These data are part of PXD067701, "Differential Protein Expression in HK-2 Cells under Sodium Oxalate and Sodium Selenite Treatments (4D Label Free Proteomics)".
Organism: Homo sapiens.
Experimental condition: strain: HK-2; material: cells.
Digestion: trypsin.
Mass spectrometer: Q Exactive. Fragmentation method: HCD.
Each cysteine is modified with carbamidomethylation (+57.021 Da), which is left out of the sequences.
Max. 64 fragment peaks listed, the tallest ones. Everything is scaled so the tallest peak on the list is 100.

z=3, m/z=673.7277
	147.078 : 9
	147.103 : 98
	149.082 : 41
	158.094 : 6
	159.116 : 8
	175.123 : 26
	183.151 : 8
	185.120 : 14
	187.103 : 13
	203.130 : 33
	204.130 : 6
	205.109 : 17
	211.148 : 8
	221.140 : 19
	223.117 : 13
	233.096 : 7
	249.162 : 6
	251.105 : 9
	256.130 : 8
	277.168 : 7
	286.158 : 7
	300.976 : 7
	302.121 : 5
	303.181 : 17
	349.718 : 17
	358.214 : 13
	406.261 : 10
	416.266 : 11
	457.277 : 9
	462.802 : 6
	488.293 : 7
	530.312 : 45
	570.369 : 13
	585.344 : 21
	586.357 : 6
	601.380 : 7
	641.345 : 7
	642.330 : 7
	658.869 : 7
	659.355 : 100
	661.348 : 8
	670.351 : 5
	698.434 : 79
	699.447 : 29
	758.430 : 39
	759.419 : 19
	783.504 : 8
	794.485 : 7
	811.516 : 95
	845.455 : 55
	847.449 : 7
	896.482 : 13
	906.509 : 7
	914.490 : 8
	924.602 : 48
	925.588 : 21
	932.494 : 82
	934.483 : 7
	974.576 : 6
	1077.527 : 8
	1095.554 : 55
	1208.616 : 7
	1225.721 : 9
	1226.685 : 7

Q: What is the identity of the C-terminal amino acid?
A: R, arginine.

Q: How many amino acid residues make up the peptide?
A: 17 residues.

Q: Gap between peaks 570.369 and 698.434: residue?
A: Observed difference: 128.065. Matching residue: glutamine (Q). Residue mass: 128.059.

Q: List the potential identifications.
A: IPLFVQLLYSSVENIQR 90%

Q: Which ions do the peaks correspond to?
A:
- 175.123: y(1)
- 303.181: y(2)
- 416.266: y(3)
- 530.312: y(4)
- 659.355: y(5)
- 758.430: y(6)
- 845.455: y(7)
- 932.494: y(8)
- 1095.554: y(9)
- 211.148: b(2)
- 570.369: b(5)
- 698.434: b(6)
- 811.516: b(7)
- 924.602: b(8)
- 158.094: y(1)-17
- 286.158: y(2)-17
- 641.345: y(5)-18
- 642.330: y(5)-17
- 914.490: y(8)-18
- 1077.527: y(9)-18
- 896.482: y(15)-17^2+
- 794.485: b(7)-17
- 183.151: a(2)
- 233.096: int. YS-18
- 251.105: int. YS
- 358.214: int. PLF
- 488.293: int. LFVQ
- 585.344: int. PLFVQ

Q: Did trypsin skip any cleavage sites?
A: No missed sites.

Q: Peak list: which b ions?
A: b2, b5, b6, b7 and b8.

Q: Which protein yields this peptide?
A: Junction plakoglobin (JUP, P14923), residues 586 to 602.